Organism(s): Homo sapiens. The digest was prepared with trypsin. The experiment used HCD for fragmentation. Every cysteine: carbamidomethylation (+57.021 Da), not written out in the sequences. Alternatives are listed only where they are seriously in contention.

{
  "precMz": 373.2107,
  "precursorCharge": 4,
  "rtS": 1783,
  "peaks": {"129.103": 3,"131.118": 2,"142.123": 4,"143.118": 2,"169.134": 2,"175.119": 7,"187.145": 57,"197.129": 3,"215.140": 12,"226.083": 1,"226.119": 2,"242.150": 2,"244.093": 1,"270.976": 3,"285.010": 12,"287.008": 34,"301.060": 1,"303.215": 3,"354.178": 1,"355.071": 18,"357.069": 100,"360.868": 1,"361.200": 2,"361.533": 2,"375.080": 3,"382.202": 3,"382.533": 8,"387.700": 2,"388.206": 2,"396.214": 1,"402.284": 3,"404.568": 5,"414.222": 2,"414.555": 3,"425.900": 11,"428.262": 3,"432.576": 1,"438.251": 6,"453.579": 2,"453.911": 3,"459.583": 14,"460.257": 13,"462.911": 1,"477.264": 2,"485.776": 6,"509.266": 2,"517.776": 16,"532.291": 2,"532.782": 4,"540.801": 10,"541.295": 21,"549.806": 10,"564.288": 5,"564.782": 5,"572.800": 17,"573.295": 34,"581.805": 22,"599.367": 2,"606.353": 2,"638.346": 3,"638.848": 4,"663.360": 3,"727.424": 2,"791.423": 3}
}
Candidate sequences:
- ITLQDKQNM[+15.9949]VKR (0.99)
Elemental formula: C62H112N20O20S | Calculated monoisotopic mass: 1488.8082 Da | Share of listed intensity explained: 49% | Protein: Sorting nexin-9 (SNX9, Q9Y5X1) | Protein positions: 529-540 | Species: Homo sapiens | Precursor neutral mass: 1488.814 Da | Residues the ladder does not order: N8-M9
Ion assignments: 175.12 (y1), 303.22 (y2), 402.28 (y3), 663.36 (y5), 791.42 (y6), 396.21 (y6^2), 460.26 (y7^2), 517.78 (y8^2), 581.81 (y9^2), 388.21 (y9^3), 638.35 (y10^2), 425.90 (y10^3), 459.58 (y11^3), 215.14 (b2), 532.29 (y4-NH3), 599.37 (y5-CH4SO), 727.42 (y6-CH4SO), 387.70 (y6-NH3^2), 428.26 (y7-CH4SO^2), 485.78 (y8-CH4SO^2), 509.27 (y8-NH3^2), 549.81 (y9-CH4SO^2), 572.80 (y9-H2O^2), 573.30 (y9-NH3^2), 197.13 (b2-H2O), 187.15 (a2), 242.15 (internal LQ), 244.09 (internal QD), 638.85 (y10^2+i)